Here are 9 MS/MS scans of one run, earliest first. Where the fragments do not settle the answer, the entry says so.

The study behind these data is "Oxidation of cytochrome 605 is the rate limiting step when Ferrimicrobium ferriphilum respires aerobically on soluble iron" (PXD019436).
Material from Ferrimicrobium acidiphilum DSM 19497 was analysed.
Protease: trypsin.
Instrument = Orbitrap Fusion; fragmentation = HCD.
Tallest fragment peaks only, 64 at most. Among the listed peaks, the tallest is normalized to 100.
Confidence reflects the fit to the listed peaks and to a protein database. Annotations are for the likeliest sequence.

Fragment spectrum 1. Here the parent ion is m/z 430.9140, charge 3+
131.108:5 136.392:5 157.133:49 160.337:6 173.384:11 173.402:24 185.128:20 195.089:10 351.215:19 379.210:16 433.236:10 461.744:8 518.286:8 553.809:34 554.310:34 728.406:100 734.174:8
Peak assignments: 728.406 is y8, 433.236 is y9 2+, 461.744 is y10 2+, 518.286 is y11 2+, 553.809 is y12 2+, 185.128 is b2, 157.133 is a2, 195.089 is int(GH), 379.210 is int(ALGH), 554.310 is y12 2+ iso1
Match: AIALGHPIGASGAR
Reliability: 0.85
Close rivals: AIALGHPLGASGAR 0.05
The sequence fits with Ile and with Leu.
Calculated mass: 1289.7204 Da
Precursor error: -0.2 ppm
Order taken from the database: A1-I2, P7-R14

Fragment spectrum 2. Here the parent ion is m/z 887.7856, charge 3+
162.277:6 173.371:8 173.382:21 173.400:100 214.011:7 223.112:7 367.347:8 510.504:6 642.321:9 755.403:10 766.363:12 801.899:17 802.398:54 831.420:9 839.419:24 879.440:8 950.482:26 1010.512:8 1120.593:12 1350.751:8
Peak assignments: 766.363 is y7, 879.440 is y8, 950.482 is y9, 1120.593 is y11, 839.419 is y17 2+, 642.321 is b6, 755.403 is b7
Match: VNQNSVIVEPTSGNTGIALAM(ox)VC(cam)AAK isolated at M+1
Reliability: 0.90
Calculated mass: 2659.3309 Da
Order taken from the database: V1-V6, V8-E9, P10-T15, G16-I17, A20-K26

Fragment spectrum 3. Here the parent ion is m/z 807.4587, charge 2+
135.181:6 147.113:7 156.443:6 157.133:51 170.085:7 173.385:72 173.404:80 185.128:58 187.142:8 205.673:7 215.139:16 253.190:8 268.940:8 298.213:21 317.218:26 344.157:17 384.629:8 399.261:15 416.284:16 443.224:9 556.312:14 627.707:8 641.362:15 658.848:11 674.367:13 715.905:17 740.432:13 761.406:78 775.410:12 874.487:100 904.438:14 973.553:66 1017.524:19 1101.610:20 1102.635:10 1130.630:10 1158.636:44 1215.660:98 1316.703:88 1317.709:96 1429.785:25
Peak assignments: 147.113 is y1, 317.218 is y3, 416.284 is y4, 674.367 is y6, 761.406 is y7, 874.487 is y8, 973.553 is y9, 1101.610 is y10, 1158.636 is y11, 1215.660 is y12, 1316.703 is y13, 658.848 is y13 2+, 1429.785 is y14, 185.128 is b2, 298.213 is b3, 399.261 is b4, 641.362 is b7, 740.432 is b8, 157.133 is a2, 187.142 is int(LT-CO), 215.139 is int(LT), 344.157 is int(TGGQ), 1317.709 is y13 iso1
Match: AILTGGQVISEEVGLK
Reliability: 0.99
Calculated mass: 1612.9036 Da
Precursor error: -0.5 ppm
Order taken from the database: A1-I2, G14-L15

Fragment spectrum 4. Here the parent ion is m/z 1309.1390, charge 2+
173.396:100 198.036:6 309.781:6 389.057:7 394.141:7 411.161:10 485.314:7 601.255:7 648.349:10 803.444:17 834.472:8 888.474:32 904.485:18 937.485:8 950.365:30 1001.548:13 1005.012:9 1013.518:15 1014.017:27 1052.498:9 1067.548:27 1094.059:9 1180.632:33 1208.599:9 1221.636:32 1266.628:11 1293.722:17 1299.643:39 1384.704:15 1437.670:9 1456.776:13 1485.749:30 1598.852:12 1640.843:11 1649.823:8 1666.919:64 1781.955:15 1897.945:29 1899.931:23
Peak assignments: 803.444 is y8, 904.485 is y9, 1067.548 is y10, 1180.632 is y11, 1293.722 is y12, 1456.776 is y13, 1666.919 is y15, 1781.955 is y16, 1208.599 is y22 2+, 950.365 is b9, 601.255 is b6-H2O, 1299.643 is precursor-H2O 2+
Match: EATETSSEDPLYILYTSGTTGRPK isolated at M+1
Reliability: 0.90
Calculated mass: 2615.2603 Da
Order taken from the database: E1-A2, T3-E8, P10-L11, S17-K24

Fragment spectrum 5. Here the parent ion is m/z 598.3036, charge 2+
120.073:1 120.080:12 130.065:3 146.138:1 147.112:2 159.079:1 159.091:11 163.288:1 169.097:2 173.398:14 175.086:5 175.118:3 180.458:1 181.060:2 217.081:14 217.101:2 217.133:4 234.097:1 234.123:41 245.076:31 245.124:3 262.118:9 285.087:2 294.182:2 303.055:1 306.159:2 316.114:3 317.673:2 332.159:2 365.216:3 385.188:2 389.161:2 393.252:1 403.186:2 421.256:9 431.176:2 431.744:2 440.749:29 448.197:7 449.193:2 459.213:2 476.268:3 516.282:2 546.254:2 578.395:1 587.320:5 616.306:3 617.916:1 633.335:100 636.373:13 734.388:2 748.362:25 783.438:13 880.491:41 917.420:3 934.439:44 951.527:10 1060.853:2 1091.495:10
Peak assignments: 147.112 is y1, 294.182 is y2, 365.216 is y3, 636.373 is y6, 783.438 is y7, 880.491 is y8, 440.749 is y8 2+, 951.527 is y9, 476.268 is y9 2+, 245.076 is b2, 316.114 is b3, 431.744 is y8-H2O 2+, 217.081 is a2, 332.159 is int(PFS), 516.282 is int(PFSAL), 587.320 is int(PFSALA), 120.080 is Imm-F
Match: DEAPFSALAFK
Reliability: 0.99
Calculated mass: 1194.5921 Da
Precursor error: +0.5 ppm
Order taken from the database: D1-E2, S6-L8

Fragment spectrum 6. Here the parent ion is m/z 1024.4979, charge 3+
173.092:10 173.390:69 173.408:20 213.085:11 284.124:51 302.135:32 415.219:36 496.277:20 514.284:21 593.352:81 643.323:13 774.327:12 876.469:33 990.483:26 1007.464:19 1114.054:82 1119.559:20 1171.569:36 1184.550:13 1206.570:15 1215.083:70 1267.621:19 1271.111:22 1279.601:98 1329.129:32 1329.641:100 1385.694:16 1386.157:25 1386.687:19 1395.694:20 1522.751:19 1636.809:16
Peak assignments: 593.352 is y5, 876.469 is y8, 1119.559 is y10, 1522.751 is y13, 1114.054 is y19 2+, 1171.569 is y20 2+, 1215.083 is y21 2+, 1279.601 is y22 2+, 1329.129 is y23 2+, 1385.694 is y24 2+, 173.092 is b2, 302.135 is b3, 415.219 is b4, 514.284 is b5, 643.323 is b6, 1206.570 is b11, 1271.111 is y22-NH3 2+, 284.124 is b3-H2O, 496.277 is b5-H2O, 1329.641 is y23 2+ iso1
Match: ATELVESDPTYVMLQQFENPAN(deam)PAIHR
Reliability: 0.85
Close rivals: anything else 0.15
Calculated mass: 3070.4706 Da
Precursor error: +0.4 ppm
Order taken from the database: A1-T2, P9-Y11, V12-L14, Q15-F17, E18-N19, P20-N22, P23-R27

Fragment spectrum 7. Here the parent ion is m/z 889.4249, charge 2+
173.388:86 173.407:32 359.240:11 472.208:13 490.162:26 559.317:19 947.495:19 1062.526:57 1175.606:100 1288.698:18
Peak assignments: 359.240 is y3, 559.317 is y5, 947.495 is y8, 1062.526 is y9, 1175.606 is y10, 1288.698 is y11, 490.162 is b4
Match: MNDEILDW(diox)GIAELAR
Reliability: 0.40
Close rivals: anything else 0.60

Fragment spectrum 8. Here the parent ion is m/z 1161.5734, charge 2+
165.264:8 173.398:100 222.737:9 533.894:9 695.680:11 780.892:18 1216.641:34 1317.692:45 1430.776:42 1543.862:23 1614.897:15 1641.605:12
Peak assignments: 1216.641 is y12, 1317.692 is y13, 1430.776 is y14, 1543.862 is y15, 1614.897 is y16
Match: AMMQDMAILTGGQ(deam)VISEEVGLK
Reliability: 0.50
Close rivals: anything else 0.50

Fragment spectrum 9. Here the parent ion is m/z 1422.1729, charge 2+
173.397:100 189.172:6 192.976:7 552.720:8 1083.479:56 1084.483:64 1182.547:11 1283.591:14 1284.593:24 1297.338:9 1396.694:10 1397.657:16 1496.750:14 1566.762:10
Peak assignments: 1083.479 is y9, 1182.547 is y10, 1283.591 is y11, 1396.694 is y12, 1566.762 is y14, 1084.483 is y9 iso1
Match: DAEAYLGDTVNQAVITVPAYFDDAQ(deam)R
Reliability: 0.50
Close rivals: anything else 0.50